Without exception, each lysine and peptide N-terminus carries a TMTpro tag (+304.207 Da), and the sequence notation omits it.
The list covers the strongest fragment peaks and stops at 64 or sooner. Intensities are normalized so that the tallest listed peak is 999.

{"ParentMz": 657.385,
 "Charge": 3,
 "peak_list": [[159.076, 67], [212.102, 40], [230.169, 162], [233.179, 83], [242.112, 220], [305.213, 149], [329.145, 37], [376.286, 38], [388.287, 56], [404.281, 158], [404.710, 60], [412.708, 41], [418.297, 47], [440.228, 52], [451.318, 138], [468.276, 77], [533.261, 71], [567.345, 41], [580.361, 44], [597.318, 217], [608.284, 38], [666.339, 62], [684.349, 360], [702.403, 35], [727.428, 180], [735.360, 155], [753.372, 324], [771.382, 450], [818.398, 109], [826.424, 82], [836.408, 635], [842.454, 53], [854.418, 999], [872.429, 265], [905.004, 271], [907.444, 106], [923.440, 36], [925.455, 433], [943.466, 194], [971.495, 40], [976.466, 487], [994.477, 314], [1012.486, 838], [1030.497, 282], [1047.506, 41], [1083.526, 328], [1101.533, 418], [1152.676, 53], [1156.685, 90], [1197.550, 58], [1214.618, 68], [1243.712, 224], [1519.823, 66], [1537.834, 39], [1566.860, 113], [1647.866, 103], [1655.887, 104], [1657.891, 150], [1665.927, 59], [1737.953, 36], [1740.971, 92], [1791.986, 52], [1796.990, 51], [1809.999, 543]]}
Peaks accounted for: 305.213 = whole tag | 376.286 = a1 | 404.281 = b1 | 451.318 = y1 | 567.345 = b2 | 580.361 = y2 | 702.403 = y6²⁺ | 727.428 = y3 | 842.454 = y4 | 971.495 = y5 | 1243.712 = b5 | 1519.823 = b7 | 1566.860 = y7
Best hit: VYKEDFEK 90%
Chemical formula: C73[13C]21H147N13[15N]6O25; Explained intensity: 11%; Cleavages seen: 7 of 7; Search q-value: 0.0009; Protein match: Nebulette (Nebl, Q0II04); Location: 339-346; Measured neutral mass: 1969.133 Da

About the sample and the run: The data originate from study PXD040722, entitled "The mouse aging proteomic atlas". The sample derives from Mus musculus. Experimental condition: strain: C57BL/6J; genotype: wild type; mixed in run: ages 6, 15, 24 and 30 months. Enzyme used for proteolysis: trypsin. For these measurements the instrument was Orbitrap Fusion Lumos.